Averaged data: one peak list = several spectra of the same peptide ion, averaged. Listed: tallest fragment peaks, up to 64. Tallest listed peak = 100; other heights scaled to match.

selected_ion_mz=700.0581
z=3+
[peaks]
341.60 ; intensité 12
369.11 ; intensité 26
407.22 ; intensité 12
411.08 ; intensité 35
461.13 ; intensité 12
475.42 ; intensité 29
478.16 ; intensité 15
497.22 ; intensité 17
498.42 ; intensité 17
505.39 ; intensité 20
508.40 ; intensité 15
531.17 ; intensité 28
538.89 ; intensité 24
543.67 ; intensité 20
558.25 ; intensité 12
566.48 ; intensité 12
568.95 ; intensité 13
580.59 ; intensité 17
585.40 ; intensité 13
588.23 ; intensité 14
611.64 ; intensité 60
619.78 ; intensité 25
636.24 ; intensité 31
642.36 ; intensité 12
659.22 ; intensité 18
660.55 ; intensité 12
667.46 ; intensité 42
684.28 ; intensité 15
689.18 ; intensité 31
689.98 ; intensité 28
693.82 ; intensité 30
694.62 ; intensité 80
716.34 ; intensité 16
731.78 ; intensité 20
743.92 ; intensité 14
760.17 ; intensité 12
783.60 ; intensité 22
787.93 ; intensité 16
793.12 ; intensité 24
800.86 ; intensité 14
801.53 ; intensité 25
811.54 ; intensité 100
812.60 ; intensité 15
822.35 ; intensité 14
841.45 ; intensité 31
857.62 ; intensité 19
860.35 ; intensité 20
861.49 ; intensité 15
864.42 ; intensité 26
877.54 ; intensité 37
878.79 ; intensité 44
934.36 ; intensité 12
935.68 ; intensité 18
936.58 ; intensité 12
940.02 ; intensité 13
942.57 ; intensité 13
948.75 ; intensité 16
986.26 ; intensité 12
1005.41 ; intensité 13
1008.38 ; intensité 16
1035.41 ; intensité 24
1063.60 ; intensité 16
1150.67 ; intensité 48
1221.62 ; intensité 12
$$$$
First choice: RVIESLIHSGEPLGL[Label:13C(6)]EAGSK [90%]
Modified residues: a heavy SILAC label on L15 | Chemical formula: C85[13C]6H154N26O30 | Calculated monoisotopic mass: 2097.1525 Da | Protein match: Biosynthetic arginine decarboxylase (speA, P21170) | Order not fixed by the main ion series: R1-E4, G10-E11, P12-L13, G14-K20
Interpreted peaks:
b5	585.40
b11 2+	611.64
y7	667.46
b13 2+	716.34
y16 2+	800.86
b7	811.54
b7 M+1	812.60
y9	877.54
y11	1063.60
y12	1150.67
b11	1221.62

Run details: Origin (species): Escherichia coli. Tandem mass spectra were obtained by HCD. Low-resolution MS/MS; allow 0.5 m/z on fragment masses.